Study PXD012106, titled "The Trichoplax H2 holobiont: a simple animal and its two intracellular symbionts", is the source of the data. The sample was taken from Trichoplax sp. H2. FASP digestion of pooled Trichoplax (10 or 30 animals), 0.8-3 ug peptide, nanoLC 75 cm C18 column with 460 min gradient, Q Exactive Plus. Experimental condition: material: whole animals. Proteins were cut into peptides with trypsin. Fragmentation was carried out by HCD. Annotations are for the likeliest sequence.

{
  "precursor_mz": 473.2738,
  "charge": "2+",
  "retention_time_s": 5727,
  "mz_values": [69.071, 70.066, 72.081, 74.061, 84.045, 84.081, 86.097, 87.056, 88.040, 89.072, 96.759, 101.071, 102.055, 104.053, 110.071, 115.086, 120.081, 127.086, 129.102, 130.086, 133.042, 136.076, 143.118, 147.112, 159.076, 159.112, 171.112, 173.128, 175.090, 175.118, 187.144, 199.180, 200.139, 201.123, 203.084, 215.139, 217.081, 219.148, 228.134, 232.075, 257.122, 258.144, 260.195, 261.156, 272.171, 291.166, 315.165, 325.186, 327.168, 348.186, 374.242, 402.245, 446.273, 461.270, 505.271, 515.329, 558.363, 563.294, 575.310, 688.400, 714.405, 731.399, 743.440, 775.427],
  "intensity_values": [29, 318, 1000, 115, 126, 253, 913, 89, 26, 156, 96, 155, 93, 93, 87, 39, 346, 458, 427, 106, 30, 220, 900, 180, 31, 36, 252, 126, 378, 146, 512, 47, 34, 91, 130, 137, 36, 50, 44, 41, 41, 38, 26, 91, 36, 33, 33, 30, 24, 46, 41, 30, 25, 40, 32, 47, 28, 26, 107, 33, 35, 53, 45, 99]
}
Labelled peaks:
147.112  y1 +K
291.166  y3 +SG
348.186  y4 +G
461.270  y5 +L
575.310  y6 +N
688.400  y7 +I
775.427  y8 +S
171.112  b2 +AV
258.144  b3 +S
129.102  y1-H2O
130.086  y1-NH3
143.118  a2
315.165  SIN internal
72.081  V immonium
84.081  K-NH3 immonium
86.097  L/I immonium
87.056  N immonium
Rank 1: AVSINLGSGK (prob. 99%)
Molecular formula: C40H72N12O14; Calculated monoisotopic mass: 944.5291 Da; Explained intensity: 48%; Cleavages seen: 7 of 9; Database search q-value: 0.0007; Protein: Adenylate kinase 7 (TRIADDRAFT_52831, B3RKN2); Measured neutral mass: 944.533 Da; Stretches of unproven order: A1-V2, S8-G9